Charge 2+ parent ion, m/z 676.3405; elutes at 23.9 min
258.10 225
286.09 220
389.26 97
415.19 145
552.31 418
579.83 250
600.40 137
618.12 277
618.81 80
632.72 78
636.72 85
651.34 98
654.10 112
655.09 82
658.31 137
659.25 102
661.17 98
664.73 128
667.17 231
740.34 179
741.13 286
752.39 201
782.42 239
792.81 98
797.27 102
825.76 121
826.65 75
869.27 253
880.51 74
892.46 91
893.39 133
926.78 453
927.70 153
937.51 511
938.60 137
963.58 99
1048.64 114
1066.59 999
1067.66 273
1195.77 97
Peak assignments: 389.26 (y3), 552.31 (y4), 651.34 (y5), 752.39 (y6), 880.51 (y7), 937.51 (y8), 1066.59 (y9), 286.09 (b2), 415.19 (b3), 600.40 (b5), 963.58 (b8), 782.42 (b7-18), 258.10 (a2 or y2-18), 667.17 (parent-18^2+), 938.60 (y8 13C), 1067.66 (y9 13C)
Match: [Carbamidomethyl]-VEEGQTVYIEK 70%; VE[Carbamidomethyl]EGQTVYIEK 15%
Protein match: Large ribosomal subunit protein bL21 (rplU, P26908)
Precursor neutral mass: 1350.666 Da

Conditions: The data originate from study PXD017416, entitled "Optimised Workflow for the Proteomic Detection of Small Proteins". Biological source: Bacillus subtilis subsp. subtilis str. 168. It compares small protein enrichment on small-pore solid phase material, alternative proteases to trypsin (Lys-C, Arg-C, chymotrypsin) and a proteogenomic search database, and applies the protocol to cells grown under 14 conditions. Recorded for this sample: strain: 168 trp+; material: cells (intracellular proteins); extract: Lys-C digest; method: LTQ Orbitrap Elite, CID. The proteins underwent trypsin digestion. Method used for fragmentation: CID. MS2 resolution: low (0.5 m/z tolerance).